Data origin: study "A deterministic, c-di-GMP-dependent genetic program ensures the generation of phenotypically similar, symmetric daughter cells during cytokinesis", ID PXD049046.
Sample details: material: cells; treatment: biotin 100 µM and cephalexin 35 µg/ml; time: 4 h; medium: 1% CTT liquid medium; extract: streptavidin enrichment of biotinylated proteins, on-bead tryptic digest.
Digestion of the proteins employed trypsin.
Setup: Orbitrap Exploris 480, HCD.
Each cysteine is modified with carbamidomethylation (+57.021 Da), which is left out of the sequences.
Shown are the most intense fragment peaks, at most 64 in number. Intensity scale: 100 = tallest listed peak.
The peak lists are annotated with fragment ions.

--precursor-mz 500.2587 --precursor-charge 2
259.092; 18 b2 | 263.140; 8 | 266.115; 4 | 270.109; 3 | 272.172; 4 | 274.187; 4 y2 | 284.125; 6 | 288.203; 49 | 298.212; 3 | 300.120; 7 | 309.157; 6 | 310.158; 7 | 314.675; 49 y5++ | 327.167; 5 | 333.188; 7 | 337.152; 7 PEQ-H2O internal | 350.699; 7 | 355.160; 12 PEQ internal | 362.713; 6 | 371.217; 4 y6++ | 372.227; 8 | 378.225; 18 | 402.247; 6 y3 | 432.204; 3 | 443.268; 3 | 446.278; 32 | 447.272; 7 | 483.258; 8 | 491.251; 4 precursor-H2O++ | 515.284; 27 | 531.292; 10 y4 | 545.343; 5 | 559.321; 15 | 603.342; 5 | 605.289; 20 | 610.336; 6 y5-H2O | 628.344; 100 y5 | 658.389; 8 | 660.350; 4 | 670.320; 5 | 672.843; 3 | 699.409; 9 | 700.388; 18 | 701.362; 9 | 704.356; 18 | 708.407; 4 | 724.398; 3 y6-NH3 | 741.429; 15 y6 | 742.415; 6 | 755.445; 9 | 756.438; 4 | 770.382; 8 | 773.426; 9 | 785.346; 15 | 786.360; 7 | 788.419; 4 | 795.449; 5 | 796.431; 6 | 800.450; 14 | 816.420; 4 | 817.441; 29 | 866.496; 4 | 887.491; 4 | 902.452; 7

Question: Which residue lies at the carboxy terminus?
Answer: R (arginine).

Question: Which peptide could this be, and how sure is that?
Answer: EELPEQVR [0.99]